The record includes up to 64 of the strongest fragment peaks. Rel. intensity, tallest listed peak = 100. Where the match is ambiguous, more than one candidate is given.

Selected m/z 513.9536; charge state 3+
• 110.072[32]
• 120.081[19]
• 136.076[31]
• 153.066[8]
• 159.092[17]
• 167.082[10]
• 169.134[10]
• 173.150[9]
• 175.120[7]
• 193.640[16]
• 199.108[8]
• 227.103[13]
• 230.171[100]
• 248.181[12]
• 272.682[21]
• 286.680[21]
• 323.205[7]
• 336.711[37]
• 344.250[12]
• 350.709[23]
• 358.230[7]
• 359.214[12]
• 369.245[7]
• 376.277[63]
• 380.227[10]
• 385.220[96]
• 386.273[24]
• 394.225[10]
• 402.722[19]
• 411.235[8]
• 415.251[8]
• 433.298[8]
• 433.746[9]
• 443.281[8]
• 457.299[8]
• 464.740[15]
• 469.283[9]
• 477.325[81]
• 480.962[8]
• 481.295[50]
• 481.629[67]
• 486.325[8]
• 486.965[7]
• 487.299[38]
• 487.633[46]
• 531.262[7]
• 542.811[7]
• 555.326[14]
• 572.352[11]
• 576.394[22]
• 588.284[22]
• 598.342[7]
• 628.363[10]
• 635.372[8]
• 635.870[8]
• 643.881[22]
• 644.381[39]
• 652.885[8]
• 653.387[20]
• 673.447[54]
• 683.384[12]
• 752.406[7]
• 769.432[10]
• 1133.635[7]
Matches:
- (+229.16)-RWQS(+79.97)PVTK(+229.16), 99%
Modifications: a TMT 6/10/11-plex tag on the N-terminus, phosphorylation on S4 and a TMT 6/10/11-plex tag on K8
Precursor error: +0.9 ppm
Explained intensity: 52%
Bonds covered: 7 of 7
Measured neutral mass: 1538.839 Da
Residues whose order the peaks leave open: none
Peak labels: {"376.277": "y1", "477.325": "y2", "576.394": "y3", "673.447": "y4", "386.273": "b1", "193.640": "b1^2+", "572.352": "b2", "286.680": "b2^2+", "350.709": "b3^2+", "555.326": "b2-NH3", "683.384": "b3-NH3", "769.432": "b4-H3PO4", "385.220": "b4-H3PO4^2+", "433.746": "b5-H3PO4^2+", "481.295": "prec-H3PO4^3+", "159.092": "Imm-W", "230.171": "whole tag", "481.629": "prec-H3PO4^3+ M+1"}

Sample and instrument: The sample was sourced from Mus musculus. Sample conditions: strain: C57BL/6J; material: pancreatic islets.